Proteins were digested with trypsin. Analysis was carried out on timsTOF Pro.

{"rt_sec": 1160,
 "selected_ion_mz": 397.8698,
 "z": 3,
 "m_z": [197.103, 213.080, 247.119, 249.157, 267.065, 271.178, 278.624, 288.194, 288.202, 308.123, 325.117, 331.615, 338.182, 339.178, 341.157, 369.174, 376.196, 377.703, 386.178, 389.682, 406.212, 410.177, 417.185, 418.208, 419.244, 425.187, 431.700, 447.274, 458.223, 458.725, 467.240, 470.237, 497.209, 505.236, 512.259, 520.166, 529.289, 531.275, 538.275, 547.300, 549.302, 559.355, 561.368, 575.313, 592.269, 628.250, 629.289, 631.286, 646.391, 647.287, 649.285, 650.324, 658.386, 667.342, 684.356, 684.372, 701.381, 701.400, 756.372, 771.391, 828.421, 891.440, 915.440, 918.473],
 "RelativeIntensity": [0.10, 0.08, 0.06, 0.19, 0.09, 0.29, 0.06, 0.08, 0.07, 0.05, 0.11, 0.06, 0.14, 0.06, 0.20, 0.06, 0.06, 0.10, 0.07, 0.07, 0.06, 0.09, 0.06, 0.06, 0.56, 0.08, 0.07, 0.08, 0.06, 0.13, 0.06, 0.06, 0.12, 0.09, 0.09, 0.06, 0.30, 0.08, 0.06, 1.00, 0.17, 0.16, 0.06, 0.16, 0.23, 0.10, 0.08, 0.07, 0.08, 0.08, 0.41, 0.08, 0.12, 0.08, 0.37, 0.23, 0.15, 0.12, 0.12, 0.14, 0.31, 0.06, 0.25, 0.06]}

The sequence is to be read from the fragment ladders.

Precursor (3+) at m/z 397.8698: neutral mass 1190.588 Da.

y ions, from the C-terminus, starting at water plus a proton (19.018):
y2 288.202: +269.184 = possibly L/I + R (order not shown)
y3 419.244: +131.042 = M
y4 547.300: +128.056 = Q
y5 684.356: +137.056 = H
y6 771.391: +87.035 = S
y7 828.421: +57.030 = G
y8 915.440: +87.019 = S
Difference between MH+ and the last y ion: 276.15 = possibly L/I + Y (order not shown)

Combined: <gap 276.15>SGSHQM<gap 269.184>. These steps give only the mass of each gap.

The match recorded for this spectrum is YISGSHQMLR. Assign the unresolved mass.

YI accounts for the 276.15 gap (calc. 276.147).
LR accounts for the 269.184 gap (calc. 269.185).
Total: 1190.587 Da calculated, 1190.588 Da from the precursor.

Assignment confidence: near certain, 99%
Peak identities: 547.300 -> y4, 419.244 -> y3, 684.356 -> y5, 828.421 -> y7, 529.289 -> y4-H2O, 271.178 -> y2-NH3, 915.440 -> y8, 249.157 -> a2, 771.391 -> y6, 410.177 -> GSHQ internal, 667.342 -> y5-NH3, 288.202 -> y2, 458.223 -> y8^2